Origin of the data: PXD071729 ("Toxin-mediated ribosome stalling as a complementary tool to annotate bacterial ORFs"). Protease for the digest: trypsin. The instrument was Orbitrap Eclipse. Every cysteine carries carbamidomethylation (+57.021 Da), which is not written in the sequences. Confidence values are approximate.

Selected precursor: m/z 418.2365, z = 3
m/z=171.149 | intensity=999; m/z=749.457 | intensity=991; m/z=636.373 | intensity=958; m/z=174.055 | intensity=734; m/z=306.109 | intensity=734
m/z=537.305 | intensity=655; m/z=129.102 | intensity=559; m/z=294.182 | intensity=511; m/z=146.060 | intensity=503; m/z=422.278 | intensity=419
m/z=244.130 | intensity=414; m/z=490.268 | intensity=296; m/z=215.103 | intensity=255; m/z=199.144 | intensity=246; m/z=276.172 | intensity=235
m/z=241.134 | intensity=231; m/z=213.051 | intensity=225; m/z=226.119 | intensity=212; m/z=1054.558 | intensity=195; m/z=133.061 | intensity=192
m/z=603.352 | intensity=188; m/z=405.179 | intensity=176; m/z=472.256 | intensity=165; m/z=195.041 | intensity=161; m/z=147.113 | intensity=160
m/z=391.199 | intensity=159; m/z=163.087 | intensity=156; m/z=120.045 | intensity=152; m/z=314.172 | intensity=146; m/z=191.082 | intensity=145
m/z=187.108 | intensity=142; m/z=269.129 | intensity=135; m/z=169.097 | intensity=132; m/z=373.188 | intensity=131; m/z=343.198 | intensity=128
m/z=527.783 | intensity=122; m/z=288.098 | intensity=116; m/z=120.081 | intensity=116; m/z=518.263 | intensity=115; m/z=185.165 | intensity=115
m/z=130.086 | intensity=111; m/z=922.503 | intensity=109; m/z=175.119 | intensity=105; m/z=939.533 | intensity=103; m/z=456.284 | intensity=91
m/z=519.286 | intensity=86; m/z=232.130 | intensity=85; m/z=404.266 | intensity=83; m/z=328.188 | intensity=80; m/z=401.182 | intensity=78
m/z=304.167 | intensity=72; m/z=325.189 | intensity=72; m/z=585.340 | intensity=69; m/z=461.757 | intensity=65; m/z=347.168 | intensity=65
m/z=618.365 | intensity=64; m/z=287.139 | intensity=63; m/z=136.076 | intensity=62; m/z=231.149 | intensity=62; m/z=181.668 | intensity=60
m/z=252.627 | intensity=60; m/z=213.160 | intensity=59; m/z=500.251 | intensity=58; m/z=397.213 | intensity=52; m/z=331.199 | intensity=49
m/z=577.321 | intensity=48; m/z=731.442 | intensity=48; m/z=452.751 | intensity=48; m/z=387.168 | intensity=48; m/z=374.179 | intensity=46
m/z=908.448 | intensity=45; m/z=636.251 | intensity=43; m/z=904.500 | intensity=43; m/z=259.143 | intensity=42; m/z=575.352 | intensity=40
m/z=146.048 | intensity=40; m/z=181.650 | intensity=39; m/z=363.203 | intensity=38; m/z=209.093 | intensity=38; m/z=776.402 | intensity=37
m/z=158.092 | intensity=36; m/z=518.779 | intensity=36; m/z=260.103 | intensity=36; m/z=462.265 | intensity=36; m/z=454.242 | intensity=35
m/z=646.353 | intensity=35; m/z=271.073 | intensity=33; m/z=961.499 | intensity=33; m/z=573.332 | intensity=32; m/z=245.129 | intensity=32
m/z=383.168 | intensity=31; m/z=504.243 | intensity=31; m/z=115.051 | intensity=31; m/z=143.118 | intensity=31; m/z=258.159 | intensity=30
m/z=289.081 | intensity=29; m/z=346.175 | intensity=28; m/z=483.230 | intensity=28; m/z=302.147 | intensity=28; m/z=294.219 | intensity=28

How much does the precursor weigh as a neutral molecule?
Neutral mass: 1251.688 Da; formula: (m/z − 1.00728) × 3.

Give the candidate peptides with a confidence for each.
VVDW[+3.9949]LVDKFK [90%]

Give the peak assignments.
120.081 imm F; 129.102 y1-18; 130.086 y1-17; 147.113 y1; 171.149 a2; 199.144 b2; 276.172 y2-18; 294.182 y2; 314.172 b3; 328.188 LVD internal; 343.198 VDK internal; 391.199 DKF internal; 404.266 y3-18; 405.179 VDW[+3.9949] internal; 422.278 y3; 456.284 LVDK internal; 461.757 y7-17(2+); 490.268 VDKF internal; 504.243 b4; 518.263 VDW[+3.9949]L internal; 518.779 y8-18(2+); 527.783 y8(2+); 537.305 y4; 577.321 y9(2+); 618.365 y5-18; 636.373 y5; 731.442 y6-18; 749.457 y6; 922.503 y7-17; 939.533 y7; 1054.558 y8

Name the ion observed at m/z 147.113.
Ion y1 is the peak at m/z 147.113: the last residue (K), charge 1+.

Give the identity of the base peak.
m/z 171.149 corresponds to a2, i.e. the first 2 residues (VV), charge 1+, minus CO.

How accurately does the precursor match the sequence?
Error in ppm: +1.1 (calculated m/z 418.2361).